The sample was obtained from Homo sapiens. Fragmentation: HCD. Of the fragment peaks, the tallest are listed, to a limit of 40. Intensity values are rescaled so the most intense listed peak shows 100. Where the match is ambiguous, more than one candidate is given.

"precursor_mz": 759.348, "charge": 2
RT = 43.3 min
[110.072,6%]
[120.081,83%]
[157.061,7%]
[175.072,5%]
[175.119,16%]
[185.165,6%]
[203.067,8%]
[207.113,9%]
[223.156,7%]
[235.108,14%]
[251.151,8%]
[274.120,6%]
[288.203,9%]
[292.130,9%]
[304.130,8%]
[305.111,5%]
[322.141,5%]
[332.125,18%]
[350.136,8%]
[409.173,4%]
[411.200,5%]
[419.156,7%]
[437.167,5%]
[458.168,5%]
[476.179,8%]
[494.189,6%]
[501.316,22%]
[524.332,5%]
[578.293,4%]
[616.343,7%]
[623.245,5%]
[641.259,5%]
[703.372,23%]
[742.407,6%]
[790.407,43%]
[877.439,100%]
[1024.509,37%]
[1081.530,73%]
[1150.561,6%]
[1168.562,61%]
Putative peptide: N[+0.9840]SFSGFSSSDNVLR (almost certain, 99%)
Molecular formula: C64H96N18O25
Explained intensity: 89%
Bond coverage: 11 of 13
Source protein: Raftlin-2 (RFTN2, Q52LD8)
Protein positions: 469-482
Protein's organism: Homo sapiens
Neutral mass: 1516.681 Da
Residues whose order the peaks leave open: N1-S2, N11-V12
Assigned peaks: 120.08 = imm(F); 175.07 = a_2; 175.12 = y_1; 203.07 = b_2; 207.11 = int. SF-CO; 235.11 = int. SF; 274.12 = int. FSG-H2O; 288.20 = y_2; 292.13 = int. FSG; 322.14 = a_3; 332.13 = b_3-H2O; 350.14 = b_3; 409.17 = a_4; 419.16 = b_4-H2O; 437.17 = b_4; 476.18 = b_5-H2O; 494.19 = b_5; 501.32 = y_4; 616.34 = y_5; 623.25 = b_6-H2O; 641.26 = b_6; 703.37 = y_6; 790.41 = y_7; 877.44 = y_8; 1024.51 = y_9; 1081.53 = y_10; 1150.56 = y_11-H2O; 1168.56 = y_11